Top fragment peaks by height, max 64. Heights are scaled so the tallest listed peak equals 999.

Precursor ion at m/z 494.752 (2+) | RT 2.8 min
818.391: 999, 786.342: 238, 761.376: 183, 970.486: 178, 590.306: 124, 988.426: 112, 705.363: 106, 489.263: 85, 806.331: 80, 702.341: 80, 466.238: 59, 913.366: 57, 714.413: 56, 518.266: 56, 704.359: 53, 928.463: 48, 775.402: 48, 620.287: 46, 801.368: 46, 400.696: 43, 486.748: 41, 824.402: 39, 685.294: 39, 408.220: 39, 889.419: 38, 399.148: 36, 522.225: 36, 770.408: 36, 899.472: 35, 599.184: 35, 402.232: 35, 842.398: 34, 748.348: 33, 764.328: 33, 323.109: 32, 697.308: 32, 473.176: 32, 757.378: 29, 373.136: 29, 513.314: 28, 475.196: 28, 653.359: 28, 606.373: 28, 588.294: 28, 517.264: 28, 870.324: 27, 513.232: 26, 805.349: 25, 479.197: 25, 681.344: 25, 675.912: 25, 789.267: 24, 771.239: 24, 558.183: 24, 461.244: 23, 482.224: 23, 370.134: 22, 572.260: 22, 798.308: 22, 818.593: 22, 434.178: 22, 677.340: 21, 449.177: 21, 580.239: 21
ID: GLGGNTSPSAK
Chance of being right: 99%
Not ruled out: none close
Bonds covered: 8 of 10 | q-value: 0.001 | Source protein: 60S acidic ribosomal protein P2 (PDIGIT_LOCUS2329, A0A9W4U5P8) | Organism: Periconia digitata | Precursor neutral mass: 987.489 Da
Assignments:
818.391: 999 "y9", 786.342: 238 "unassigned", 761.376: 183 "y8", 970.486: 178 "unassigned", 590.306: 124 "y6", 988.426: 112 "unassigned", 705.363: 106 "unassigned", 489.263: 85 "y5", 806.331: 80 "unassigned", 702.341: 80 "unassigned", 466.238: 59 "y10²⁺", 913.366: 57 "unassigned", 714.413: 56 "unassigned", 518.266: 56 "unassigned", 704.359: 53 "y7", 928.463: 48 "unassigned", 775.402: 48 "unassigned", 620.287: 46 "unassigned", 801.368: 46 "y9-NH3", 400.696: 43 "y9-H2O²⁺", 486.748: 41 "unassigned", 824.402: 39 "b10-H2O", 685.294: 39 "unassigned", 408.220: 39 "unassigned", 889.419: 38 "unassigned", 399.148: 36 "unassigned", 522.225: 36 "unassigned", 770.408: 36 "unassigned", 899.472: 35 "unassigned", 599.184: 35 "unassigned", 402.232: 35 "y4", 842.398: 34 "b10", 748.348: 33 "unassigned", 764.328: 33 "unassigned", 323.109: 32 "unassigned", 697.308: 32 "unassigned", 473.176: 32 "unassigned", 757.378: 29 "unassigned", 373.136: 29 "unassigned", 513.314: 28 "unassigned", 475.196: 28 "unassigned", 653.359: 28 "unassigned", 606.373: 28 "unassigned", 588.294: 28 "unassigned", 517.264: 28 "unassigned", 870.324: 27 "unassigned", 513.232: 26 "unassigned", 805.349: 25 "unassigned", 479.197: 25 "unassigned", 681.344: 25 "unassigned", 675.912: 25 "unassigned", 789.267: 24 "unassigned", 771.239: 24 "unassigned", 558.183: 24 "unassigned", 461.244: 23 "unassigned", 482.224: 23 "b6-H2O", 370.134: 22 "unassigned", 572.260: 22 "unassigned", 798.308: 22 "unassigned", 818.593: 22 "unassigned", 434.178: 22 "unassigned", 677.340: 21 "unassigned", 449.177: 21 "unassigned", 580.239: 21 "unassigned"

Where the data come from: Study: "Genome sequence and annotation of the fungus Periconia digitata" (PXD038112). Taxonomy: Periconia digitata. Experimental condition: strain: Y3 (CNCM I-4278); material: mycelium. Enzyme used for proteolysis: trypsin. MS used: timsTOF Pro.